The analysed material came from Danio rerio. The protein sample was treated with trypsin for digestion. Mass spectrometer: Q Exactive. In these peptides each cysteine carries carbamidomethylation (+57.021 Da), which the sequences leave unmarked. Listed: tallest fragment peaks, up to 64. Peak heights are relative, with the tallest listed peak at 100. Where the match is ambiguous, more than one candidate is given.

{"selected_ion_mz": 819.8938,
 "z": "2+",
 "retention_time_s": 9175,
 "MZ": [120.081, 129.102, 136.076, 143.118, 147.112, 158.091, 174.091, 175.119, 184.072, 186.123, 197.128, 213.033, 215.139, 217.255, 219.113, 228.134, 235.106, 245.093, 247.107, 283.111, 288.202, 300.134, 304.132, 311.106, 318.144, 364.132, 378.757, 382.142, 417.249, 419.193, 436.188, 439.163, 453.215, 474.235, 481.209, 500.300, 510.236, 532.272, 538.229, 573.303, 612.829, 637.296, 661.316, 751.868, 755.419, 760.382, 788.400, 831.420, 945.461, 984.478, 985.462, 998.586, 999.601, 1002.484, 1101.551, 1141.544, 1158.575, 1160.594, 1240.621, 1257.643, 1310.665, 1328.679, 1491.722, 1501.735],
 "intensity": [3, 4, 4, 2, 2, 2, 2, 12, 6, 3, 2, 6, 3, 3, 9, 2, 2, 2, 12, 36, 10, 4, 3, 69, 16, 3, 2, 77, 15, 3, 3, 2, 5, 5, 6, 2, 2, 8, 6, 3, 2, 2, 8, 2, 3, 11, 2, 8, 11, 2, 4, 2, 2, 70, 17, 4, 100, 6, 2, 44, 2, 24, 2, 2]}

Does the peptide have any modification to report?
Yep: oxidation on M1.

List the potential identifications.
- M(+15.99)YAVGVGNAVEDELR [high, 99%]

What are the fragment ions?
175.12: y1, 288.20: y2, 417.25: y3, 532.27: y4, 661.32: y5, 760.38: y6, 831.42: y7, 945.46: y8, 1002.48: y9, 1101.55: y10, 1158.58: y11, 1257.64: y12, 1328.68: y13, 311.11: b2, 382.14: b3, 481.21: b4, 538.23: b5, 637.30: b6, 158.09: y1-NH3, 984.48: y9-H2O, 985.46: y9-NH3, 1141.54: y11-NH3, 1240.62: y12-NH3, 1310.67: y13-H2O, 247.11: b2-CH4SO, 318.14: b3-CH4SO, 364.13: b3-H2O, 474.24: b5-CH4SO, 573.30: b6-CH4SO, 283.11: a2, 453.22: a4, 510.24: a5, 228.13: int AVG, 235.11: int YA, 136.08: immonium Y

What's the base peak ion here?
m/z 1158.575 corresponds to y11, i.e. the last 11 residues (GVGNAVEDELR), charge 1+.